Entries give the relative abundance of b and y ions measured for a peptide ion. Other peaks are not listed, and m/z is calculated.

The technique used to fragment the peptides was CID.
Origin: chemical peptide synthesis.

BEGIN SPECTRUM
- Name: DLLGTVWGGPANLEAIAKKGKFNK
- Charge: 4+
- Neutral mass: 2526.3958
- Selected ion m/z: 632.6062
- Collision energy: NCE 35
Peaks
198.452|0.001 y5 3+
229.118|0.278 b2
241.150|0.008 y6 3+
261.156|0.003 y2
297.174|0.066 y5 2+
307.527|0.002 y8 3+
342.202|0.239 b3
345.222|0.002 y9 3+
361.221|0.002 y6 2+
399.224|0.088 b4
408.224|0.004 y3
425.269|0.006 y7 2+
487.624|0.011 y13 3+
500.271|0.124 b5
511.303|0.013 y14 3+
517.329|0.008 y9 2+
536.319|0.010 y4
562.661|0.178 y16 3+
581.669|1.000 y17 3+
593.341|0.016 y5
599.340|0.245 b6
617.369|0.080 y11 2+
645.695|0.023 b19 3+
664.702|0.012 b20 3+
673.911|0.033 y12 2+
707.400|0.004 b21 3+
710.400|0.164 y20 3+
721.436|0.013 y6
729.408|0.081 y21 3+
756.423|0.039 b22 3+
766.451|0.031 y14 2+
785.419|0.114 b7
794.437|0.024 b23 3+
804.797|0.006 y23 3+
814.978|0.275 y15 2+
842.441|0.087 b8
843.489|0.354 y16 2+
849.531|0.007 y7
871.999|0.866 y17 2+
899.462|0.018 b9
920.568|0.004 y8
965.039|0.584 y18 2+
996.515|0.001 b10
996.549|0.001 b20 2+
1014.573|0.017 y19 2+
1033.652|0.001 y9
1065.097|0.001 y20 2+
1067.552|0.001 b11
1093.608|0.001 y21 2+
1104.689|0.001 y10
1181.595|0.001 b12
1607.843|0.001 b16
END SPECTRUM

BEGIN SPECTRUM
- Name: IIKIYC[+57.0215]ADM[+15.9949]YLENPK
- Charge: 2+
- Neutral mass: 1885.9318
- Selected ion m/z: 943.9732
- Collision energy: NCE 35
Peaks
355.270|0.073 b3
358.208|0.146 y3
455.721|0.012 y7 2+
468.354|0.377 b4
487.251|0.101 y4
489.260|0.015 b8 2+
513.234|0.012 y8 2+
600.335|0.080 y5
628.768|0.022 y10 2+
631.418|0.171 b5
644.309|0.009 b10 2+
700.851|0.026 b11 2+
710.300|0.020 y11 2+
763.398|0.157 y6
765.373|0.013 b12 2+
766.842|0.026 y12 2+
791.448|0.125 b6
822.394|0.048 b13 2+
830.889|0.939 y13 2+
862.486|0.145 b7
887.431|0.102 y14 2+
910.434|0.289 y7
977.512|0.212 b8
1025.461|0.233 y8
1096.498|0.284 y9
1124.548|0.050 b9
1256.529|0.648 y10
1287.611|0.057 b10
1400.695|0.101 b11
1419.592|1.000 y11
1529.738|0.245 b12
1532.676|0.388 y12
1643.781|0.230 b13
1660.771|0.043 y13
END SPECTRUM

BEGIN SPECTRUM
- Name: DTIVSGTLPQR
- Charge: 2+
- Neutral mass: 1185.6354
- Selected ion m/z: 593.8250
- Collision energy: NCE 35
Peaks
175.119|0.013 y1
217.082|0.022 b2
303.178|0.013 y2
330.166|0.242 b3
336.195|0.001 y6 2+
379.711|0.002 y7 2+
400.230|1.000 y3
429.234|0.384 b4
429.246|0.384 y8 2+
485.788|0.148 y9 2+
513.314|0.231 y4
516.266|0.217 b5
573.288|0.049 b6
614.362|0.122 y5
671.383|0.462 y6
674.336|0.138 b7
758.416|0.871 y7
787.420|0.367 b8
857.484|0.372 y8
884.472|0.007 b9
970.568|0.023 y9
1012.531|0.025 b10
1071.616|0.001 y10
END SPECTRUM

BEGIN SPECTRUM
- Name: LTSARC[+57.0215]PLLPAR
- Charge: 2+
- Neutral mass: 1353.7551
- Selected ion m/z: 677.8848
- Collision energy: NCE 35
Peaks
215.139|0.018 b2
246.156|0.012 y2
302.171|0.014 b3
333.719|0.006 y6 2+
343.209|0.349 y3
345.174|0.018 b6 2+
373.208|0.027 b4
393.700|0.015 b7 2+
413.734|0.026 y7 2+
450.242|0.051 b8 2+
456.293|0.136 y4
491.784|0.043 y8 2+
527.303|0.097 y9 2+
529.309|0.254 b5
555.310|0.036 b10 2+
569.377|0.070 y5
570.819|0.106 y10 2+
621.343|0.122 y11 2+
666.430|0.627 y6
689.340|0.072 b6
786.393|0.029 b7
826.460|0.576 y7
899.477|0.230 b8
982.561|0.022 y8
1012.561|1.000 b9
1053.599|0.006 y9
1109.614|0.022 b10
1140.631|0.009 y10
1180.651|0.417 b11
END SPECTRUM

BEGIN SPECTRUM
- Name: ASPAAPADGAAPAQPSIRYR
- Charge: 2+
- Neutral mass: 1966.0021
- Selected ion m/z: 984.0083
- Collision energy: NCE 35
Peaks
327.166|0.005 b4
338.182|0.008 y2
398.203|0.013 b5
494.283|0.005 y3
566.293|0.003 b7
579.823|0.017 y10 2+
607.367|0.004 y4
615.341|0.006 y11 2+
643.852|1.000 y12 2+
681.320|0.017 b8
694.399|0.005 y5
701.365|0.014 y13 2+
736.884|0.002 y14 2+
738.342|0.003 b9
785.410|0.058 y15 2+
791.452|0.054 y6
809.379|0.005 b10
815.421|0.001 b18 2+
820.929|0.027 y16 2+
856.447|0.006 y17 2+
880.416|0.013 b11
896.952|0.006 b19 2+
904.974|0.081 y18 2+
919.511|0.014 y7
948.490|0.010 y19 2+
990.548|0.003 y8
1048.506|0.002 b13
1087.601|0.042 y9
1158.638|0.017 y10
1176.564|0.008 b14
1229.675|0.004 y11
1273.617|0.001 b15
1286.696|0.134 y12
1360.649|0.001 b16
1401.723|0.003 y13
1472.760|0.001 y14
1473.733|0.003 b17
1569.813|0.012 y15
1629.834|0.004 b18
1640.850|0.001 y16
1711.887|0.001 y17
1792.898|0.013 b19
1808.940|0.001 y18
END SPECTRUM

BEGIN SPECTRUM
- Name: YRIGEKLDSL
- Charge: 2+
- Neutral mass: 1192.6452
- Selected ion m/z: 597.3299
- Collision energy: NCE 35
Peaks
219.134|0.055 y2
288.174|0.004 y5 2+
310.164|0.005 b5 2+
320.172|0.159 b2
334.161|0.021 y3
374.211|0.031 b6 2+
381.206|0.004 y7 2+
430.753|0.196 b7 2+
433.256|0.044 b3
437.748|0.008 y8 2+
447.245|0.017 y4
488.267|1.000 b8 2+
490.277|0.054 b4
515.798|0.018 y9 2+
531.783|0.380 b9 2+
575.340|0.090 y5
619.320|0.271 b5
704.383|0.012 y6
747.415|0.313 b6
761.404|0.042 y7
860.499|0.255 b7
874.488|0.096 y8
975.526|0.136 b8
1030.589|0.002 y9
1062.558|0.011 b9
END SPECTRUM

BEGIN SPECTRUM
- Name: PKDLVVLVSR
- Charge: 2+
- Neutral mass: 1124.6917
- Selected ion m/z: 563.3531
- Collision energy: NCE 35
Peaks
175.119|0.083 y1
226.155|0.203 b2
262.151|0.086 y2
277.171|0.014 b5 2+
287.190|0.013 y5 2+
336.724|0.009 y6 2+
341.182|0.263 b3
361.219|0.130 y3
383.247|0.020 b7 2+
393.266|0.058 y7 2+
432.781|0.031 b8 2+
450.779|0.045 y8 2+
454.266|0.212 b4
474.303|0.209 y4
476.297|0.114 b9 2+
514.827|0.218 y9 2+
553.334|1.000 b5
573.372|0.369 y5
652.403|0.164 b6
672.440|0.396 y6
765.487|0.151 b7
785.524|0.509 y7
864.555|0.137 b8
900.551|0.738 y8
951.587|0.066 b9
1028.646|0.026 y9
END SPECTRUM

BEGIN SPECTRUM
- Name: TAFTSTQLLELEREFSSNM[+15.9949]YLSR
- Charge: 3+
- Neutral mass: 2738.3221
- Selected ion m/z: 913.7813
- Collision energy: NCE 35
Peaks
262.151|0.010 y2
320.160|0.044 b3
343.171|0.004 y5 2+
375.235|0.024 y3
400.192|0.009 y6 2+
421.208|0.049 b4
487.224|0.018 y8 2+
508.240|0.019 b5
538.298|0.064 y4
560.758|0.035 y9 2+
609.288|0.017 b6
625.280|0.023 y10 2+
685.334|0.044 y5
703.330|0.151 y11 2+
737.346|0.039 b7
745.896|0.057 b13 2+
767.851|0.219 y12 2+
799.377|0.078 y6
810.417|0.087 b14 2+
824.393|0.204 y13 2+
850.430|0.124 b8
883.952|0.187 b15 2+
886.409|0.479 y7
888.915|0.362 y14 2+
927.468|0.054 b16 2+
945.457|0.279 y15 2+
963.515|0.047 b9
973.441|0.277 y8
1001.999|0.066 y16 2+
1028.005|0.001 b18 2+
1066.028|0.194 y17 2+
1092.557|0.065 b10
1101.523|0.098 b19 2+
1116.552|0.364 y18 2+
1120.509|0.078 y9
1160.068|0.610 y19 2+
1183.054|0.019 b20 2+
1205.641|0.023 b11
1210.592|0.806 y20 2+
1239.597|0.125 b21 2+
1249.552|0.077 y10
1283.113|0.024 b22 2+
1284.126|1.000 y21 2+
1319.645|0.006 y22 2+
1334.684|0.036 b12
1405.653|0.003 y11
1490.785|0.006 b13
1534.695|0.001 y12
1619.828|0.014 b14
1647.780|0.004 y13
1766.896|0.008 b15
1776.822|0.001 y14
1853.928|0.001 b16
END SPECTRUM

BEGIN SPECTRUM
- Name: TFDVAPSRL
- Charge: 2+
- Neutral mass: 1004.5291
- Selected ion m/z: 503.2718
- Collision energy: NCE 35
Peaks
236.648|0.001 y4 2+
249.123|0.262 b2
272.166|0.007 y5 2+
288.203|0.006 y2
321.700|0.001 y6 2+
364.150|0.322 b3
375.235|0.014 y3
379.214|0.013 y7 2+
437.725|0.114 b8 2+
452.748|0.018 y8 2+
463.219|0.397 b4
472.288|1.000 y4
534.256|0.493 b5
543.325|0.872 y5
631.309|0.008 b6
642.393|0.223 y6
718.341|0.003 b7
757.420|0.786 y7
874.442|0.008 b8
904.489|0.003 y8
END SPECTRUM

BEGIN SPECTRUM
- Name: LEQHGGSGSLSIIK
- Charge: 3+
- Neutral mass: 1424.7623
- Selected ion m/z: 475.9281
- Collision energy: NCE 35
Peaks
147.113|0.031 y1
187.144|0.005 y3 2+
243.134|0.202 b2
254.629|0.021 b4 2+
260.197|0.047 y2
283.140|0.011 b5 2+
287.202|0.025 y5 2+
311.651|0.009 b6 2+
330.718|0.024 y6 2+
355.167|0.035 b7 2+
359.229|0.041 y7 2+
371.193|0.013 b3
373.281|0.037 y3
383.678|0.029 b8 2+
402.745|0.031 y8 2+
427.194|0.044 b9 2+
431.256|0.005 y9 2+
459.766|0.022 y10 2+
460.313|0.266 y4
483.736|0.007 b10 2+
508.251|0.044 b4
527.252|0.026 b11 2+
528.296|0.063 y11 2+
565.273|0.052 b5
573.397|0.124 y5
583.794|1.000 b12 2+
592.325|0.294 y12 2+
622.294|0.034 b6
640.336|0.055 b13 2+
656.846|0.671 y13 2+
660.429|0.095 y6
709.326|0.036 b7
717.451|0.115 y7
766.348|0.026 b8
804.483|0.035 y8
853.380|0.034 b9
861.504|0.016 y9
918.525|0.051 y10
966.464|0.003 b10
1053.496|0.006 b11
1055.584|0.003 y11
1166.580|0.009 b12
END SPECTRUM

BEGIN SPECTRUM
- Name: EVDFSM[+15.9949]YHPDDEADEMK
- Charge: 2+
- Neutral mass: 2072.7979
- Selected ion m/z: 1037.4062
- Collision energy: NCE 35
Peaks
344.145|0.005 b3
407.196|0.112 y3
476.682|0.003 y8 2+
491.214|0.020 b4
513.205|0.014 b8 2+
522.223|0.032 y4
578.246|0.005 b5
593.260|0.096 y5
593.738|0.096 y10 2+
619.245|0.008 b10 2+
675.269|0.029 y11 2+
722.303|0.246 y6
725.281|0.034 b6
741.280|0.012 b12 2+
748.787|0.055 y12 2+
792.303|0.102 y13 2+
834.312|0.057 b14 2+
837.329|0.218 y7
865.837|0.692 y14 2+
888.344|0.058 b7
898.833|0.029 b15 2+
952.356|0.077 y8
972.885|0.038 y16 2+
1025.403|0.408 b8
1049.409|1.000 y9
1122.456|0.013 b9
1186.468|0.402 y10
1237.483|0.096 b10
1349.531|0.169 y11
1352.510|0.126 b11
1481.553|0.055 b12
1496.567|0.050 y12
1552.590|0.028 b13
1583.599|0.025 y13
1667.617|0.126 b14
1730.667|0.007 y14
1796.659|0.097 b15
1845.694|0.009 y15
1927.700|0.024 b16
END SPECTRUM

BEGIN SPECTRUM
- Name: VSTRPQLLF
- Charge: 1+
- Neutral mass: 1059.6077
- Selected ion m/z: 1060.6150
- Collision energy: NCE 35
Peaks
392.254|0.020 y3
444.257|0.528 b4
520.313|0.013 y4
541.309|0.015 b5
617.366|0.285 y5
669.368|0.131 b6
773.467|0.082 y6
782.452|0.280 b7
874.515|0.166 y7
895.536|1.000 b8
961.547|0.051 y8
END SPECTRUM